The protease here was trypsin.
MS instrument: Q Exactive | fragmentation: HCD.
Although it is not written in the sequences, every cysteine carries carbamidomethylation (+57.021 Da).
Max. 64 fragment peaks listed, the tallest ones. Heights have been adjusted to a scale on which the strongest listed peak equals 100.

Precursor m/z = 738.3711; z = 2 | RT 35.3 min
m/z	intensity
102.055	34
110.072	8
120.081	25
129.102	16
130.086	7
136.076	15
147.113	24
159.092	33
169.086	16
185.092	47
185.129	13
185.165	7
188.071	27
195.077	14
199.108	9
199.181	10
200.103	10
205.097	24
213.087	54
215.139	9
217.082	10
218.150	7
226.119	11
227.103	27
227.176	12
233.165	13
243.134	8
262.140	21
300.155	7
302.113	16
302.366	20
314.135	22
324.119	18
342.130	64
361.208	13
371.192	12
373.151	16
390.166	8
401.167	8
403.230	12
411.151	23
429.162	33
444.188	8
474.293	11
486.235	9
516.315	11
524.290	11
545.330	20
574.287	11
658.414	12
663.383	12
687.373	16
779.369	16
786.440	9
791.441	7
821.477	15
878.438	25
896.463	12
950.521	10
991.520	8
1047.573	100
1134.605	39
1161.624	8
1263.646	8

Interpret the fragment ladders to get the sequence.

Precursor: m/z 738.3711; charge: 2+; neutral mass: 1474.728 Da.

y series | from C-terminus | start H2O + H+ (19.018):
y1 147.113: +128.095 = K
y2 262.140: +115.027 = D
y3 361.208: +99.068 = V
y4 474.293: +113.085 = L/I
y5 545.330: +71.037 = A
y6 658.414: +113.084 = L/I
y7 821.477: +163.063 = Y
y8 950.521: +129.044 = E
y9 1047.573: +97.052 = P
y10 1134.605: +87.032 = S
y11 1263.646: +129.041 = E
MH+ exceeds the last y ion by 212.09, corresponding to a gap that could be D + P

b ladder, read from the N-terminal end, beginning with a proton (1.007):
b2 213.087: +212.080 = a gap that could be D + P
b3 342.130: +129.043 = E
b4 429.162: +87.032 = S

Combined: [212.080]ESPEYLALVDK. These steps give only the mass of each gap. L = Leu or Ile.

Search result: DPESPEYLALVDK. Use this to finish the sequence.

DP accounts for the 212.080 gap (calc. 212.080).
The peptide's calculated mass is 1474.719 Da.

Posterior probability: 0.99
Peak labels:
imm(E) 102.055
y1-H2O 129.102
y1-NH3 130.086
imm(Y) 136.076
y1 147.113
a2 185.092
int(LA) 185.129
b2-H2O 195.077
int(PE-CO) 199.108
b2 213.087
int(ES) 217.082
int(PE) 227.103
y2 262.140
a3 314.135
b3-H2O 324.119
b3 342.130
y3 361.208
int(PEY) 390.166
a4 401.167
b4-H2O 411.151
b4 429.162
y4 474.293
y9(2+) 524.290
y5 545.330
int(PEYLA) 574.287
y6 658.414
int(PEYLAL) 687.373
y7 821.477
y8 950.521
y9 1047.573
y10 1134.605
y11 1263.646